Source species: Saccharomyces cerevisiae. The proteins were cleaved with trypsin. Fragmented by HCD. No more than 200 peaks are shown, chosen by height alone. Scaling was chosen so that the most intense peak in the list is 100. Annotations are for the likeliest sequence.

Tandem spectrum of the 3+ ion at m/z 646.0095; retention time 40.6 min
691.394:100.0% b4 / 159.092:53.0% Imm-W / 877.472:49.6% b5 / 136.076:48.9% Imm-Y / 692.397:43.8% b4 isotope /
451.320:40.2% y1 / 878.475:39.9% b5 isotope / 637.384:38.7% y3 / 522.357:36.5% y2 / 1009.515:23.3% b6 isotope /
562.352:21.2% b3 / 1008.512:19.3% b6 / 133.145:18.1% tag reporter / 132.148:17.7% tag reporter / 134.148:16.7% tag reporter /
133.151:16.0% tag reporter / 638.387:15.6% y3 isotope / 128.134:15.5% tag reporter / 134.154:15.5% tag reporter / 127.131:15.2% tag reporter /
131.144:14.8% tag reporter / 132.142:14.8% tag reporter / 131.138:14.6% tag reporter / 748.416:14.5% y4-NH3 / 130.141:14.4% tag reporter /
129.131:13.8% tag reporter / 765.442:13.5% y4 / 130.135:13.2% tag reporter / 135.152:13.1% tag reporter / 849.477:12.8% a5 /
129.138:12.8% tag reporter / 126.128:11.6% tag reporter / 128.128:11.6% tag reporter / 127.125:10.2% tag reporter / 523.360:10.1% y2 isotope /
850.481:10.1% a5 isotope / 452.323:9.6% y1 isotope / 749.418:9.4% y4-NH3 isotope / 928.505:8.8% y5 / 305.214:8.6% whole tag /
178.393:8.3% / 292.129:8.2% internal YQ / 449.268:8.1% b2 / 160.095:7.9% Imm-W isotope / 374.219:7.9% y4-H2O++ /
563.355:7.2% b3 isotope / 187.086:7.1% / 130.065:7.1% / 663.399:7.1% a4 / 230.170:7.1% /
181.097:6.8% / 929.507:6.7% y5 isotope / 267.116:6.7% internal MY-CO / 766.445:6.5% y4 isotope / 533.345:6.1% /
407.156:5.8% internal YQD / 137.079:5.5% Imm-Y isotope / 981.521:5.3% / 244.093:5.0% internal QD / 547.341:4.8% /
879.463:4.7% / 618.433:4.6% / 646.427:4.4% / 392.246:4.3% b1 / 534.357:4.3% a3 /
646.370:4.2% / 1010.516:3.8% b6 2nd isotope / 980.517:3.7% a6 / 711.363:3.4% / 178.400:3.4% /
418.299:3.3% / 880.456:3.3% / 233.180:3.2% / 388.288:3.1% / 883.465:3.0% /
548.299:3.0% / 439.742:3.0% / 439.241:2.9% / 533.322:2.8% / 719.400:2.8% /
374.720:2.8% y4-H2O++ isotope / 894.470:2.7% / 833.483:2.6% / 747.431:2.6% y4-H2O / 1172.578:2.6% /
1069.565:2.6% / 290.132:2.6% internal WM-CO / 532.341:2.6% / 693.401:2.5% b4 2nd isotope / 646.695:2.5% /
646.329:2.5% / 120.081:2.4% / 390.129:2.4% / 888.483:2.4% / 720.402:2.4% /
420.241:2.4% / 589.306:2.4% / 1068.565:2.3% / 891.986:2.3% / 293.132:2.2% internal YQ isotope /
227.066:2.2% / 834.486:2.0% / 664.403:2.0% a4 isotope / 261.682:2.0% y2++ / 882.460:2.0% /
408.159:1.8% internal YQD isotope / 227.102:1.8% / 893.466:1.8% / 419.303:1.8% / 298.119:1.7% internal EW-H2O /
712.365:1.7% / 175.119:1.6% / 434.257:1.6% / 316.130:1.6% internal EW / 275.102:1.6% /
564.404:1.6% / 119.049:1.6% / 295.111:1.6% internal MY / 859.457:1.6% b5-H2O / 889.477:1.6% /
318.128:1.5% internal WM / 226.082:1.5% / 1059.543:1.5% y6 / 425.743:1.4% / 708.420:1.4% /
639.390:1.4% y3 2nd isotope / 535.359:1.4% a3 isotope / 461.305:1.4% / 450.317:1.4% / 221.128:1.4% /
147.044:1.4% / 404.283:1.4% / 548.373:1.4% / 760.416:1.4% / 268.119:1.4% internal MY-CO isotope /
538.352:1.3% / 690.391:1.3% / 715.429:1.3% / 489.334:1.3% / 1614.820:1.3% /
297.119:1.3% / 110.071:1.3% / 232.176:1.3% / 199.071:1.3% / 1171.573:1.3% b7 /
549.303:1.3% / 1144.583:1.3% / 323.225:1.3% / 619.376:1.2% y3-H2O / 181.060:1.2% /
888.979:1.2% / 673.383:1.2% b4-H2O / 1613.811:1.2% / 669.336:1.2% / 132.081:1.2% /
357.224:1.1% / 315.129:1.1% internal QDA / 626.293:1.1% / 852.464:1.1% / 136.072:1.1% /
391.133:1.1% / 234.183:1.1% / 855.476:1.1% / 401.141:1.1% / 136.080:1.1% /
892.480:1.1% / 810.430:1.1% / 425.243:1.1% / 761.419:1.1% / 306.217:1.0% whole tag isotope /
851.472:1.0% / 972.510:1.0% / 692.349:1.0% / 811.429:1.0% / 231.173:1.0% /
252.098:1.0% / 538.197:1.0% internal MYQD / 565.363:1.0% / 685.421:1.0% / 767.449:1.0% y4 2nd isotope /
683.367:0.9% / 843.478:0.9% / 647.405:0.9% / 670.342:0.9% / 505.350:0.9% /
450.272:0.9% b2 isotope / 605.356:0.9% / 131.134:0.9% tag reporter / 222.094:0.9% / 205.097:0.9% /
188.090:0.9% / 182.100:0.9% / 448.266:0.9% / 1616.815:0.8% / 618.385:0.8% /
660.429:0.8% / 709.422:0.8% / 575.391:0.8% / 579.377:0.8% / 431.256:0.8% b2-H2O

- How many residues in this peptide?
  Residue count: 11.

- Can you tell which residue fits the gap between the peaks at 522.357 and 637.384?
  The separation is 115.027, consistent with aspartate (D) at residue mass 115.027.

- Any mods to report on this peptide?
  Yes, list a TMTpro tag on the N-terminus and a TMTpro tag on K11.

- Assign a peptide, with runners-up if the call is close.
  {"[TMTpro]-SGLEWMYQDAK[TMTpro]": "99%"}

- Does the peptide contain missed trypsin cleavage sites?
  Zero.